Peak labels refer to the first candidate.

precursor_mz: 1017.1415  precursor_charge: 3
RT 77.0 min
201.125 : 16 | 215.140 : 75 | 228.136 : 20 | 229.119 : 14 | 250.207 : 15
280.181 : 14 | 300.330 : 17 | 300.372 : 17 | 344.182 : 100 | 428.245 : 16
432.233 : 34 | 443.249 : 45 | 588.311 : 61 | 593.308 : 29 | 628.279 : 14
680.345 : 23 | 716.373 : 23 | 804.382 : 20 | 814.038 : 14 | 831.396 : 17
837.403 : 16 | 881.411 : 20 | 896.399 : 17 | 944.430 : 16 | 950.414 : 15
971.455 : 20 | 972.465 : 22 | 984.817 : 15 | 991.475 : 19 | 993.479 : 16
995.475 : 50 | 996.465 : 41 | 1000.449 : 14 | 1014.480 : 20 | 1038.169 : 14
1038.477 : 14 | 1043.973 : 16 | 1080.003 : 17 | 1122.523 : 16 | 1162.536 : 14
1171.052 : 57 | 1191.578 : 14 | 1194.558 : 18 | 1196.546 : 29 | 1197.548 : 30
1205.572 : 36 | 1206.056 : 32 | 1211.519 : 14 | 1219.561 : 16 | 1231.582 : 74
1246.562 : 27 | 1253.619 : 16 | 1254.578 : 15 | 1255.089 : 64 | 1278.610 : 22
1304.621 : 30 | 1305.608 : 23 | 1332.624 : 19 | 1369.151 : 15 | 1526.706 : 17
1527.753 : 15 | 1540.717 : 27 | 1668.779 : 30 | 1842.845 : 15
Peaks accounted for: 280.181 y2 +EK[Label:2H(4)], 593.308 y5 +PTD, 680.345 y6 +S, 971.455 y8 +YQ, 1231.582 y10 +PY, 1332.624 y11 +T, 1526.706 y13 +GH, 1842.845 y17, 1122.523 y21++, 1171.052 y22++ +P, 215.140 b2 +TL, 344.182 b3 +E, 443.249 b4 +V, 1162.536 y22-NH3++, 1205.572 y23-H3PO4++, 1255.089 y24-H3PO4++, 1304.621 y25-H3PO4++, 1369.151 y26-H3PO4++, 201.125 VT internal, 229.119 EV internal, 972.465 y8 isotope
Call: TLEVVS[Phospho]PSQSVTGSAGHTPYYQSPTDEK[Label:2H(4)]
Est. probability: 0.99
Formula: C128H194[2H]4N33O51P
Calculated monoisotopic mass: 3048.3903 Da
Precursor error: +4.0 ppm
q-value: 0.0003
Taxon: Homo sapiens
Residues the ladder does not order: T1-L2, V5-S6, S8-V11, T12-A15, G16-H17, P19-Y20, Y21-Q22, P24-D26, E27-K28

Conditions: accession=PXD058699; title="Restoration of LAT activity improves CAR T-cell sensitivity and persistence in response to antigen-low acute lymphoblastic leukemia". The sample under study is from Homo sapiens. Sample conditions: strain: Jurkat (CD22BBz CAR clone) co-incubated with NALM6; material: cells; time: 15 min co-incubation; extract: phosphopeptides (TiO2 and Fe-NTA enrichment); fraction: high pH fraction 11. The peptides result from digestion with trypsin. The spectra come from Q Exactive HF-X, and fragmentation was by HCD.